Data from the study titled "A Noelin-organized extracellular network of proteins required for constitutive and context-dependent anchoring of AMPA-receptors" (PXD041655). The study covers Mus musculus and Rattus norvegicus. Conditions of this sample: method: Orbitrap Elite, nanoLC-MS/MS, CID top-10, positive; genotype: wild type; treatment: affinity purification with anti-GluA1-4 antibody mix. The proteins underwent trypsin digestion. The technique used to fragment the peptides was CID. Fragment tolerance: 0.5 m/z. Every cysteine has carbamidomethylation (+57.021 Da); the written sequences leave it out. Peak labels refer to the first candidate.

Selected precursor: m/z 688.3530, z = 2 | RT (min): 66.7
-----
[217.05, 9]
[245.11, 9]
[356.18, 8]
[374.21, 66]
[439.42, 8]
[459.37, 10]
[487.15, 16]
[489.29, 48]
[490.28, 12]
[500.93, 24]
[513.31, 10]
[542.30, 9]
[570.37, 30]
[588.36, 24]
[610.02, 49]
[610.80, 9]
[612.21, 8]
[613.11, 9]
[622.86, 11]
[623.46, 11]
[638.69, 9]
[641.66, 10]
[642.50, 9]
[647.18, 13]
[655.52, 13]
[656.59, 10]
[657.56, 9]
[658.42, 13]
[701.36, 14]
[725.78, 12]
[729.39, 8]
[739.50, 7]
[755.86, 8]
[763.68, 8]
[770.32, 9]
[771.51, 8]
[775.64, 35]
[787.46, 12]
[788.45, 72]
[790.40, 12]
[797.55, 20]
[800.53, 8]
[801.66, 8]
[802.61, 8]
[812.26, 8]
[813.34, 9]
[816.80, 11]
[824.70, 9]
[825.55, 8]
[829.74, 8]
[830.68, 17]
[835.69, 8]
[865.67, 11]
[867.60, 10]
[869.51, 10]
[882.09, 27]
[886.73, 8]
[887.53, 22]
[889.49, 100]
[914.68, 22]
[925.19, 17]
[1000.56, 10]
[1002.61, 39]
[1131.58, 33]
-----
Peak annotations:
ion	m/z
b2	245.11
b3-H2O	356.18
y3 or b3	374.21
a4	459.37
b4	487.15
y4	489.29
y4 isotope	490.28
b5-H2O	570.37
b5	588.36
y10(2+)	622.86
b6	701.36
y6	788.45
b7-H2O	869.51
b7	887.53
y7	889.49
y8	1002.61
y9	1131.58
Candidate sequences:
- MLEITLWDQAR, 0.99
Mods: none | Theoretical neutral mass: 1374.6966 Da | Precursor mass error: -3.7 ppm | Share of listed intensity explained: 47% | Bond coverage: 7 of 10 | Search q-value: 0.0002